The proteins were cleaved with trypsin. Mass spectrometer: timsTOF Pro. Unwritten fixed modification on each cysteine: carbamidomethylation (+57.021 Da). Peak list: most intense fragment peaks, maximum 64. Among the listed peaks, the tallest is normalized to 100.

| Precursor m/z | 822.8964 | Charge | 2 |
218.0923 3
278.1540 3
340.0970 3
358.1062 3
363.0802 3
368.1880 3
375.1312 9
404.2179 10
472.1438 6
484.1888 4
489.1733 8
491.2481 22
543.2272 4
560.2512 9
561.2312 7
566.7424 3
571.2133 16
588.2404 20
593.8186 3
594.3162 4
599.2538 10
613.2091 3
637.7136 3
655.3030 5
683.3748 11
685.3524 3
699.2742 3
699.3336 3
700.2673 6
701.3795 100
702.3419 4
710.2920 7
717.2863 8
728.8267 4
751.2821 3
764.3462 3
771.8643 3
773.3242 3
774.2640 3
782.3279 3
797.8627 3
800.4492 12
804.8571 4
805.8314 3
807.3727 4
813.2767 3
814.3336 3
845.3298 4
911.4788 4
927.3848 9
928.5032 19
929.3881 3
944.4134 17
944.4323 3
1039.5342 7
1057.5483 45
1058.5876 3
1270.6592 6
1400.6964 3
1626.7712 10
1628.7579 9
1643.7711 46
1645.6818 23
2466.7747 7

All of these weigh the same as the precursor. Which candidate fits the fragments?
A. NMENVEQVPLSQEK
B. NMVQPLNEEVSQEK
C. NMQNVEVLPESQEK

A. Tally of matched b and y ions: 13 for A, 2 for B and 2 for C.

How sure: 99%
Interpreted peaks:
a2 218.0923
b3-NH3 358.1062
b3 375.1312
y3 404.2179
b4-NH3 472.1438
b4 489.1733
y4 491.2481
a5 560.2512
b5-NH3 571.2133
b5 588.2404
y6-H2O 683.3748
b6-H2O 699.2742
b6-NH3 700.2673
y6 701.3795
b6 717.2863
y7 800.4492
b7 845.3298
y8-NH3 911.4788
b8-NH3 927.3848
y8 928.5032
b8 944.4134
y9-H2O 1039.5342
y9 1057.5483
y11 1270.6592